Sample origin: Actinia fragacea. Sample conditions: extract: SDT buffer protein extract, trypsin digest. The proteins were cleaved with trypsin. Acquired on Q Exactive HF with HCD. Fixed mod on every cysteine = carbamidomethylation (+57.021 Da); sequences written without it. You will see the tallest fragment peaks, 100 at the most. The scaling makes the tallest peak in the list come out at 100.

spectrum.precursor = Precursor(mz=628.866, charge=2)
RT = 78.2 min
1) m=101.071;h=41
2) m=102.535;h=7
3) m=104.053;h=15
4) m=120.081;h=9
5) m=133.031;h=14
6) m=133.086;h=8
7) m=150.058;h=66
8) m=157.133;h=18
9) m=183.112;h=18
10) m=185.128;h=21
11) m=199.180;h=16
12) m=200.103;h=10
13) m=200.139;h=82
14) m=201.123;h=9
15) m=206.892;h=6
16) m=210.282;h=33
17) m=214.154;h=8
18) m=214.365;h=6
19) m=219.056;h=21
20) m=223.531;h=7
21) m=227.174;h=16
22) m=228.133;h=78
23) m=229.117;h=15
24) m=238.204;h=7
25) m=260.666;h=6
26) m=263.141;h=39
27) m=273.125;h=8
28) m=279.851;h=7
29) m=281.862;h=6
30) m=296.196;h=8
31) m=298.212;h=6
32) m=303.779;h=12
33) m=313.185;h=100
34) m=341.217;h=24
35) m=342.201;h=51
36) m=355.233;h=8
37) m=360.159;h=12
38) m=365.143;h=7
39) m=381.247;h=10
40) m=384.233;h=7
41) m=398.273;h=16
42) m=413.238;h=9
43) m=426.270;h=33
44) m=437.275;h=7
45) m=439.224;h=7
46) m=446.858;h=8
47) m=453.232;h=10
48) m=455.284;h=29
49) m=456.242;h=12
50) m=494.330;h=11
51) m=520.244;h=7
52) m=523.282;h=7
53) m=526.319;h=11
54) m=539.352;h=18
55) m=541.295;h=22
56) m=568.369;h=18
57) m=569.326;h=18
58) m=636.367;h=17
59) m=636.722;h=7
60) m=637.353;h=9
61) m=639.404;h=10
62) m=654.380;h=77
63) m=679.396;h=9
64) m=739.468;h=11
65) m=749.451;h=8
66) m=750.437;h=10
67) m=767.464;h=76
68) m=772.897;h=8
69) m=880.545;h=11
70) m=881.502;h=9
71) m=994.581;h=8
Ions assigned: 101.071 (immonium Q); 104.053 (immonium M); 150.058 (y(1)); 157.133 (a(2)); 185.128 (b(2)); 263.141 (y(2)); 313.185 (b(3)); 341.217 (internal LIN); 342.201 (internal ILD); 355.233 (internal QIL); 360.159 (y(3)-NH3); 398.273 (a(4)); 426.270 (b(4)); 455.284 (internal ILDL); 456.242 (internal DLIN); 539.352 (b(5)); 636.367 (b(6)-H2O); 637.353 (b(6)-NH3); 654.380 (b(6)); 739.468 (a(7)); 749.451 (b(7)-H2O); 750.437 (b(7)-NH3); 767.464 (b(7)); 880.545 (b(8)); 994.581 (b(9))
Match: IAQILDLINLM, probability 0.99
Calculated monoisotopic mass: 1255.7210 Da; Matched intensity: 54%; Termini: one end was not made by the enzyme